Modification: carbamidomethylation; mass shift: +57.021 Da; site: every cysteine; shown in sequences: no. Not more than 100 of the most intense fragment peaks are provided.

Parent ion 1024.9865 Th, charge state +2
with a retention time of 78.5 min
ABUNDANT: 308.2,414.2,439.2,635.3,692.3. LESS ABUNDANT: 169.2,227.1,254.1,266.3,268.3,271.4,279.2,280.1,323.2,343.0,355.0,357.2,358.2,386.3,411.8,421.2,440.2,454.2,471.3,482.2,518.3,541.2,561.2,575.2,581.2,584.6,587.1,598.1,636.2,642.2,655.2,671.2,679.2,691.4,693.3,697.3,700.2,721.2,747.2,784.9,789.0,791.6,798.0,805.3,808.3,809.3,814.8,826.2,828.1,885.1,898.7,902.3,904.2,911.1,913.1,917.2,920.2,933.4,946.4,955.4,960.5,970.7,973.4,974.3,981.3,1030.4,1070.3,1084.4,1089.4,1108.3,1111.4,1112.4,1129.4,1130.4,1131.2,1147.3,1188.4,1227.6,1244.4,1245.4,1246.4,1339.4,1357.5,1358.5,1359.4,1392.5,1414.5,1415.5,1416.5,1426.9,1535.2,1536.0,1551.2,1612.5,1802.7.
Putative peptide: DIGGPEQEFGVDIGPVCFL
Est. probability: 0.99
Modifications: only the fixed ones
Molecular formula: C92H137N21O30S
Explained intensity: 40%
Cleavages seen: 11 of 18
Cleavage: one end was not made by the enzyme
Order not shown by the fragments: D1-G4, P5-Q7, P15-V16, F18-L19
What each peak is: 279.2 [y2] | 343.0 [b4] | 439.2 [y3] | 541.2 [a6] | 635.3 [y5] | 636.2 [y5 isotope] | 679.2 [b7-H2O] | 692.3 [y6] | 693.3 [y6 isotope] | 697.3 [b7] | 805.3 [y7] | 808.3 [b8-H2O] | 809.3 [b8-NH3] | 826.2 [b8] | 920.2 [y8] | 955.4 [b9-H2O] | 973.4 [b9] | 974.3 [b9 isotope] | 1030.4 [b10] | 1111.4 [b11-H2O] | 1129.4 [b11] | 1130.4 [b11 isotope] | 1244.4 [b12] | 1245.4 [b12 isotope] | 1339.4 [b13-H2O] | 1357.5 [b13] | 1414.5 [b14] | 1415.5 [b14 isotope]

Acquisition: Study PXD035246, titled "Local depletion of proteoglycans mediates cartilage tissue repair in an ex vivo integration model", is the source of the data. Sample source (organism): Sus scrofa domesticus. Protein cleavage by trypsin. Fragment spectra were generated by HCD and measured on Orbitrap Fusion Lumos. MS2 resolution: low (0.5 m/z tolerance).